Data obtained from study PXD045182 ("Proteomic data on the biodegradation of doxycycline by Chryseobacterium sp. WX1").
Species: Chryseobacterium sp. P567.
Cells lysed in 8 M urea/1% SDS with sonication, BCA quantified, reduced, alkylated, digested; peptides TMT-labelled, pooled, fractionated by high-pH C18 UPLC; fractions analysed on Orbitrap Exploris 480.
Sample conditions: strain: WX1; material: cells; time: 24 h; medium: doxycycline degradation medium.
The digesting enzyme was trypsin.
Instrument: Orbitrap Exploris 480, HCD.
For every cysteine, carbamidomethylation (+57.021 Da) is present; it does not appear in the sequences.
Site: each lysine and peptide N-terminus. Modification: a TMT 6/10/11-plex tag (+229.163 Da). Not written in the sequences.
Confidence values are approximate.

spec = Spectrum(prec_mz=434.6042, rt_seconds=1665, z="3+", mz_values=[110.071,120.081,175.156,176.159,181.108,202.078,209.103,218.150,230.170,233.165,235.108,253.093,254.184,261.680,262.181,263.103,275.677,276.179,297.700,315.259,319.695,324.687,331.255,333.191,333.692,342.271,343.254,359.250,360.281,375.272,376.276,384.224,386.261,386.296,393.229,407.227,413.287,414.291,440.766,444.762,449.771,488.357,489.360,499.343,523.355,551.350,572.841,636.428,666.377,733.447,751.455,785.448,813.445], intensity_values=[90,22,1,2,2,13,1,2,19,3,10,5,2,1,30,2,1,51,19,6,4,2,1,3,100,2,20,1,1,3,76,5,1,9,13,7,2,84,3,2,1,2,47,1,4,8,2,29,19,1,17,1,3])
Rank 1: LAHDFIK, probability 0.99
Formula: C56[13C]8H102N12[15N]2O14; Theoretical neutral mass: 1300.7909 Da; Mass error: -0.1 ppm; Bonds covered: 6 of 6; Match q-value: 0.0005; Observed mass: 1300.791 Da
Explained peaks: y1 (376.276) | y2 (489.360) | y3 (636.428) | y4 (751.455) | y5^2+ (444.762) | b1 (343.254) | b2 (414.291) | b3 (551.350) | b3^2+ (276.179) | b4 (666.377) | b4^2+ (333.692) | b5 (813.445) | b5^2+ (407.227) | y1-17 (359.250) | y4-18 (733.447) | b4-18^2+ (324.687) | a1 (315.259) | a2 (386.296) | a3 (523.355) | a5 (785.448) | int. AH-28 (181.108) | int. AH (209.103) | int. DF-28 (235.108) | int. HD (253.093) | int. DF (263.103) | imm. H (110.071) | imm. F (120.081) | cleaved tag (230.170)